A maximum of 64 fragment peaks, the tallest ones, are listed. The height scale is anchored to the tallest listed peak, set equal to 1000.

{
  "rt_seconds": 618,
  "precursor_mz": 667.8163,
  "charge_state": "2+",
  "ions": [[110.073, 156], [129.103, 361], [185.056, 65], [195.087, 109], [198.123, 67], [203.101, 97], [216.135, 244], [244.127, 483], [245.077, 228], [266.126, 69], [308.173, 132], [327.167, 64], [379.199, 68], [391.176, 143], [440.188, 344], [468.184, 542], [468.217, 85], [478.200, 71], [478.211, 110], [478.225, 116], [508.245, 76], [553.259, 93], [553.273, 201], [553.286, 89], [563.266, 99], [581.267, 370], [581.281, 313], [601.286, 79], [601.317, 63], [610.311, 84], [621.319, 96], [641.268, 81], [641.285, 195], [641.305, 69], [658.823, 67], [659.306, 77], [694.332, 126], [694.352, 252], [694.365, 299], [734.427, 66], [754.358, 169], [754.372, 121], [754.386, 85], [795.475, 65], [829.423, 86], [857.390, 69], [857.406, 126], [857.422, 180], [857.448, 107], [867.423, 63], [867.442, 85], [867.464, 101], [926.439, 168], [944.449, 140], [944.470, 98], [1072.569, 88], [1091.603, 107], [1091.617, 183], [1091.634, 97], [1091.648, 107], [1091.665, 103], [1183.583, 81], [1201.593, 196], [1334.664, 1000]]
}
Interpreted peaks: {"391.176": "y3", "478.211": "y4", "641.285": "y5", "754.358": "y6", "867.442": "y7", "610.311": "y11++", "468.184": "b5", "581.267": "b6", "694.352": "b7", "857.422": "b8", "944.449": "b9", "1201.593": "b11", "601.286": "b11++", "245.077": "y2-H2O", "185.056": "b2-H2O", "563.266": "b6-H2O", "926.439": "b9-H2O", "1183.583": "b11-H2O", "440.188": "a5", "553.273": "a6", "829.423": "a8", "659.306": "parent-NH3++", "266.126": "internal AGH", "308.173": "internal GHI", "379.199": "internal YSK", "110.073": "Imm-H"}
Best hit: DSAGHILYSKED
P(correct): 99%
Could also be: nothing close
Modifications: none | Mass error: +2.3 ppm | Intensity explained: 43% | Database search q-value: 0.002 | Protein match: Transmembrane emp24 domain-containing protein 10 (TMED10, P49755) | Protein positions: 78-89 | Taxon: Homo sapiens | Precursor neutral mass: 1333.618 Da

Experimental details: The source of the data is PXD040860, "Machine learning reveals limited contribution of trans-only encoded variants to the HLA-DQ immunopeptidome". Material from Homo sapiens was analysed. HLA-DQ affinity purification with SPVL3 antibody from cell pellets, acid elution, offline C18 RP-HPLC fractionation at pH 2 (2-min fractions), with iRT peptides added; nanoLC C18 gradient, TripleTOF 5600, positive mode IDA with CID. The sample: run type: fraction series; strain: IHW09090; material: HLA-homozygous B lymphoblastoid cells; medium: RPMI with 15% fetal bovine serum and sodium pyruvate; extract: HLA-DQ-bound peptides (SPVL3 antibody affinity eluate); fraction: RP-HPLC fraction 16. No enzymatic digestion preceded the measurement of these peptides. Source instrument: TripleTOF 5600.